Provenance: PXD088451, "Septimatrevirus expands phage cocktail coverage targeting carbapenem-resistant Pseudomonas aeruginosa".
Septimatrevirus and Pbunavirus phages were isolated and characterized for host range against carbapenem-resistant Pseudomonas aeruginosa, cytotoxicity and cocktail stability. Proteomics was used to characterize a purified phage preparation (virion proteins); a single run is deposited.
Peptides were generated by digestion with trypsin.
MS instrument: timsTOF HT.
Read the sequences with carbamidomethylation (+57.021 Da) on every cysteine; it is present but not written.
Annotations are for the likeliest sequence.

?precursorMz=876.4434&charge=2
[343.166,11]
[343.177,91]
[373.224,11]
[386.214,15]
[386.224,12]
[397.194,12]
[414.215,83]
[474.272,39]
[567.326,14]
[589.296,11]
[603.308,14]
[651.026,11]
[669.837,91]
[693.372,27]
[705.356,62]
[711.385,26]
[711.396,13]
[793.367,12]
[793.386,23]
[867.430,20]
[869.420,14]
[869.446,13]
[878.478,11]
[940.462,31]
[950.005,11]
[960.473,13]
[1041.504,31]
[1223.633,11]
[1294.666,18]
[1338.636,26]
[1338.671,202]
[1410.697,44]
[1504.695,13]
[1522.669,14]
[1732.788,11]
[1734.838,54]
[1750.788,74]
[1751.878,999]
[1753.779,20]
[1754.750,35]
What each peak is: 1751.88 p, 1338.67 y12, 343.18 b3, 669.84 y12(2+), 414.22 b4, 705.36 y13(2+), 474.27 y4, 1041.50 y9, 940.46 y8, 693.37 b7-18, 711.39 b7, 793.39 y7, 373.22 y3, 589.30 y5
Candidate: WGVAPTVTFGFDTPTR (0.99)
Monoisotopic mass: 1750.8679 Da; Explained intensity: 77%; Backbone bonds with an ion: 8 of 15; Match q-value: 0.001; Stretches of unproven order: W1-V3, P5-V7, G10-F11, P14-R16